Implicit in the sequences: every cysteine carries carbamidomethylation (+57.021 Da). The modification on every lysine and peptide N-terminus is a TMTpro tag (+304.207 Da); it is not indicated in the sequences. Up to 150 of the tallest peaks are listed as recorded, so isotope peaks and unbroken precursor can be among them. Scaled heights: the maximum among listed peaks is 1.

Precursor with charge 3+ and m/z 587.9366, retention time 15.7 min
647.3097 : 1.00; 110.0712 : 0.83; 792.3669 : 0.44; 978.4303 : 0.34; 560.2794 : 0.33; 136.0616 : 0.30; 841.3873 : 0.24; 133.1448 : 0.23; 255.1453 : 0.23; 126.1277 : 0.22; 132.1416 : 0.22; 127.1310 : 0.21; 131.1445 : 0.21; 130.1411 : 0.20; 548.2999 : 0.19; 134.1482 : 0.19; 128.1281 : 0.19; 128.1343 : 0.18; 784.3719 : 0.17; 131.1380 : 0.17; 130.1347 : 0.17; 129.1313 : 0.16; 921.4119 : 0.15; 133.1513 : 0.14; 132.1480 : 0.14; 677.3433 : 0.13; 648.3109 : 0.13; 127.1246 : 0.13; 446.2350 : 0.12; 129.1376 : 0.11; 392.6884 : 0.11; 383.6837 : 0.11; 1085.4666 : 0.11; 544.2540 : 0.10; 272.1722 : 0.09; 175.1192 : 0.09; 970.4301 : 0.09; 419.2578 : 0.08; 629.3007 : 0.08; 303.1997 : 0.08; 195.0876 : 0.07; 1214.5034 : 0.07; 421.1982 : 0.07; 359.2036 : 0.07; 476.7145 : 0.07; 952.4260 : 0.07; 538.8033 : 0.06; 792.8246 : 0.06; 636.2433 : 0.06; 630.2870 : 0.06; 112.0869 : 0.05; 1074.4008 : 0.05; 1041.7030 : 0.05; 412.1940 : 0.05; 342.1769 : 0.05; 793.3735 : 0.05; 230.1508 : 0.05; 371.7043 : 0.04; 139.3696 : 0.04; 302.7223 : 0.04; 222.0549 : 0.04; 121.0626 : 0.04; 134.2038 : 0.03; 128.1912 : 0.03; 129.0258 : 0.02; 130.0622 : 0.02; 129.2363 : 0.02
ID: NEEDEGHSNSSPR 99%
Modifications: only the fixed ones | Elemental formula: C63[13C]7H109N21[15N]2O30 | Calculated mass: 1760.7886 Da | Matched intensity: 88% | Cleavages seen: 12 of 12 | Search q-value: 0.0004 | Precursor neutral mass: 1760.788 Da
Matched peaks:
  110.0712 imm H
  112.0869 imm R-NH3
  126.1277 tag reporter
  127.1246 tag reporter
  127.1310 tag reporter
  128.1281 tag reporter
  128.1343 tag reporter
  129.1313 tag reporter
  129.1376 tag reporter
  130.1347 tag reporter
  130.1411 tag reporter
  131.1380 tag reporter
  131.1445 tag reporter
  132.1416 tag reporter
  132.1480 tag reporter
  133.1448 tag reporter
  133.1513 tag reporter
  134.1482 tag reporter
  175.1192 y1
  195.0876 int(GH)
  255.1453 y2-NH3
  272.1722 y2
  342.1769 y3-NH3
  359.2036 y3
  383.6837 y7-H2O^2+
  392.6884 y7^2+
  412.1940 y8-H2O^2+
  419.2578 b1
  421.1982 y8^2+
  446.2350 y4
  476.7145 y9-H2O^2+
  548.2999 b2
  560.2794 y5
  629.3007 y6-H2O
  630.2870 y6-NH3
  647.3097 y6
  648.3109 y6 iso1
  677.3433 b3
  784.3719 y7
  792.3669 b4
  793.3735 b4 iso1
  841.3873 y8
  921.4119 b5
  952.4260 y9-H2O
  970.4301 y9
  978.4303 b6
  1085.4666 y10
  1214.5034 y11

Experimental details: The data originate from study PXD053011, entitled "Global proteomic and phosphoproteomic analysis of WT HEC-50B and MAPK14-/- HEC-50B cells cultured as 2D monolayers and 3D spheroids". The biological source of the sample is Homo sapiens. Sample details: strain: HEC-50B; material: cells; time: 12 days culture; extract: phosphopeptides (Fe-NTA enrichment); mixed conditions: wild type and MAPK14 knockout, 2D monolayer and 3D spheroid; fraction: 2. Protease used: trypsin. Instrument and fragmentation method: Orbitrap Exploris 480, HCD.